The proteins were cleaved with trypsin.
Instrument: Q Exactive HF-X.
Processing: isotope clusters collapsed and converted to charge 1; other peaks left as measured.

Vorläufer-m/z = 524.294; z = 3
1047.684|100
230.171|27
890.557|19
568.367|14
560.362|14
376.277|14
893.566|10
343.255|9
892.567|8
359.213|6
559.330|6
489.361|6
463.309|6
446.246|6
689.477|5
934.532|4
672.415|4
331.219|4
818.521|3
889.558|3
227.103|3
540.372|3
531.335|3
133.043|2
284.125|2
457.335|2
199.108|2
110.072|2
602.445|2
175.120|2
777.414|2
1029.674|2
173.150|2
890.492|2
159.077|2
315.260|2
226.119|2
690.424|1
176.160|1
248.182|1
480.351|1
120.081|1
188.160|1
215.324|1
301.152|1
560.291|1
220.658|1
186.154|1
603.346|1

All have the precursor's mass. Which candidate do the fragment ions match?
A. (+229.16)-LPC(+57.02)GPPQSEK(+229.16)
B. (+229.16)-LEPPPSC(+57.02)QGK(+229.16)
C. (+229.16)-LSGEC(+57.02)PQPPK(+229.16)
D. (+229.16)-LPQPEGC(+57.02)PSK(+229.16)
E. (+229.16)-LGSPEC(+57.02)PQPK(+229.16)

D. b and y ions with a match: 2 for A, 2 for B, 2 for C, 6 for D and 2 for E.

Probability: 99%
Ions assigned:
| m/z | ion |
|---|---|
| 376.277 | y1 |
| 463.309 | y2 |
| 560.362 | y3 |
| 777.414 | y5 |
| 343.255 | b1 |
| 568.367 | b3 |
| 315.260 | a1 |
| 540.372 | a3 |
| 133.043 | immonium C(cam) |
| 230.171 | tag ion |